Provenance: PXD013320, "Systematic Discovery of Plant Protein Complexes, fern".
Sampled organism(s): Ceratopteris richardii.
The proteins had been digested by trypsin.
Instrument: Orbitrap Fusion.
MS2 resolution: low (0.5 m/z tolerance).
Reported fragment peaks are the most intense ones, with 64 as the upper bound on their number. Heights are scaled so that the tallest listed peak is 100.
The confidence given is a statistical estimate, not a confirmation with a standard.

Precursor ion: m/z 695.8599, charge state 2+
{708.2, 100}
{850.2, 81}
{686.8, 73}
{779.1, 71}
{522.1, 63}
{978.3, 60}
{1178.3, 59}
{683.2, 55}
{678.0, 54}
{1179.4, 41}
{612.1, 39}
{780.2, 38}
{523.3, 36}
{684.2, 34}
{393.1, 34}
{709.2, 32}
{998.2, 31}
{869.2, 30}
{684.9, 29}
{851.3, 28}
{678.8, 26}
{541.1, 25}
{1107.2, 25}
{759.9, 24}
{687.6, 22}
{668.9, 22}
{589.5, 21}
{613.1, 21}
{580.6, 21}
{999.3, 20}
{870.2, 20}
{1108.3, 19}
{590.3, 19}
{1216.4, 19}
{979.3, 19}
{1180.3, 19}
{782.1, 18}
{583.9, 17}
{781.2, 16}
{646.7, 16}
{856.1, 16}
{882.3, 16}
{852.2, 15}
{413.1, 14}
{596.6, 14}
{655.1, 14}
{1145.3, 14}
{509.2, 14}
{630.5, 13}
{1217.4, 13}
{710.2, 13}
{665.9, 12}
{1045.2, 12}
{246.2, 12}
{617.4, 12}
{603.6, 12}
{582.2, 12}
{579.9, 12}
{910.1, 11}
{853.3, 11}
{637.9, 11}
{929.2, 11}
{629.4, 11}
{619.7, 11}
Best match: VLAEQAAWEFAR (confidence 99%)
Formula: C64H95N17O18 | Explained intensity: 58% | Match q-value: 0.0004 | Protein: NAD-dependent epimerase/dehydratase domain-containing protein (KP509_32G073400, A0A8T2QW73) | Residues: 178-189 | Stretches of unproven order: V1-L2
Peak labels:
y5 708.2
y7 850.2
p-H2O²⁺ 686.8
y6 779.1
y4 522.1
y8 978.3
y10 1178.3
b7 683.2
y10 iso1 1179.4
b6 612.1
y6 iso1 780.2
y3 393.1
y5 iso1 709.2
b9 998.2
b8 869.2
b5 541.1
y9 1107.2
b9 iso1 999.3
b8 iso1 870.2
y9 iso1 1108.3
b11 1216.4
y8 iso1 979.3
b4 413.1
b10 1145.3
b11 iso1 1217.4